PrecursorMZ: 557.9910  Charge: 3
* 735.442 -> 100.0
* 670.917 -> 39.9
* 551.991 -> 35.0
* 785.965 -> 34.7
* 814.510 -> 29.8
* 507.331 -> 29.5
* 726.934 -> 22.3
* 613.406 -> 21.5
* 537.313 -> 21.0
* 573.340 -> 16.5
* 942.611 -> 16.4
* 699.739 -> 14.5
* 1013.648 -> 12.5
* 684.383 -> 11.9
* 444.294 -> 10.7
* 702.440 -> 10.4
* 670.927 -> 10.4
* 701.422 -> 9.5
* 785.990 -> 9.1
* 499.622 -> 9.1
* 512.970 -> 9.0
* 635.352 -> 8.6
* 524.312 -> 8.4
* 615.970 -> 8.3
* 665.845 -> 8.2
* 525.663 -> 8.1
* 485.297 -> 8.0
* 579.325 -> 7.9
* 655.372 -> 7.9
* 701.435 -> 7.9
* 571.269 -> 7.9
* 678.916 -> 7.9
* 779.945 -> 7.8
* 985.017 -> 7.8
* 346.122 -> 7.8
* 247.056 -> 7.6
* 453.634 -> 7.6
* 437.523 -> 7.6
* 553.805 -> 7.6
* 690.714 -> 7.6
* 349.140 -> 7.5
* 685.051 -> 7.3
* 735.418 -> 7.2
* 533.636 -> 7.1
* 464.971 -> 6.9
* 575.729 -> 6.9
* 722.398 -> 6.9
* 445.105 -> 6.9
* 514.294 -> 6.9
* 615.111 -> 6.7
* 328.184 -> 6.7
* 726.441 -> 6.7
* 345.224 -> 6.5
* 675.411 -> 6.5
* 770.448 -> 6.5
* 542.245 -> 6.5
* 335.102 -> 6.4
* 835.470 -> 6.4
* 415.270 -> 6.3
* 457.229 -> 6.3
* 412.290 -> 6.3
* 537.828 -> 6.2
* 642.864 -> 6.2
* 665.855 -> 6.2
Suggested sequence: TTEDLVAKLKEVGRI
Probability: 0.99
Precursor mass error: -3.3 ppm; Share of listed intensity explained: 55%; Protein match: Electron transfer flavoprotein subunit beta (Etfb, Q9DCW4); Organism: Mus musculus
Peak annotations:
* 735.442 -> 100.0 = y13++
* 670.917 -> 39.9 = y12++
* 551.991 -> 35.0 = parent-H2O+++
* 785.965 -> 34.7 = y14++
* 814.510 -> 29.8 = y7
* 507.331 -> 29.5 = y9++
* 726.934 -> 22.3 = y13-NH3++
* 613.406 -> 21.5 = y11++
* 537.313 -> 21.0 = ?
* 573.340 -> 16.5 = y5
* 942.611 -> 16.4 = y8
* 699.739 -> 14.5 = ?
* 1013.648 -> 12.5 = y9
* 684.383 -> 11.9 = b13-NH3++
* 444.294 -> 10.7 = y4
* 702.440 -> 10.4 = ?
* 670.927 -> 10.4 = ?
* 701.422 -> 9.5 = ?
* 785.990 -> 9.1 = ?
* 499.622 -> 9.1 = ?
* 512.970 -> 9.0 = ?
* 635.352 -> 8.6 = ?
* 524.312 -> 8.4 = y14+++
* 615.970 -> 8.3 = ?
* 665.845 -> 8.2 = ?
* 525.663 -> 8.1 = ?
* 485.297 -> 8.0 = ?
* 579.325 -> 7.9 = ?
* 655.372 -> 7.9 = b12-H2O++
* 701.435 -> 7.9 = y6
* 571.269 -> 7.9 = ?
* 678.916 -> 7.9 = ?
* 779.945 -> 7.8 = ?
* 985.017 -> 7.8 = ?
* 346.122 -> 7.8 = ?
* 247.056 -> 7.6 = ?
* 453.634 -> 7.6 = ?
* 437.523 -> 7.6 = ?
* 553.805 -> 7.6 = ?
* 690.714 -> 7.6 = ?
* 349.140 -> 7.5 = ?
* 685.051 -> 7.3 = ?
* 735.418 -> 7.2 = ?
* 533.636 -> 7.1 = ?
* 464.971 -> 6.9 = ?
* 575.729 -> 6.9 = ?
* 722.398 -> 6.9 = ?
* 445.105 -> 6.9 = ?
* 514.294 -> 6.9 = ?
* 615.111 -> 6.7 = ?
* 328.184 -> 6.7 = ?
* 726.441 -> 6.7 = y13-H2O++
* 345.224 -> 6.5 = y3
* 675.411 -> 6.5 = ?
* 770.448 -> 6.5 = ?
* 542.245 -> 6.5 = b5-H2O
* 335.102 -> 6.4 = ?
* 835.470 -> 6.4 = ?
* 415.270 -> 6.3 = ?
* 457.229 -> 6.3 = internal-EDLV
* 412.290 -> 6.3 = ?
* 537.828 -> 6.2 = ?
* 642.864 -> 6.2 = ?
* 665.855 -> 6.2 = ?

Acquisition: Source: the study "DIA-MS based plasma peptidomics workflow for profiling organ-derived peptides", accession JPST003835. The sample was prepared from Mus musculus. Conditions of this sample: material: liver; extract: endogenous peptide extract. These peptides were analyzed without prior protease digestion. Instrument used: timsTOF HT.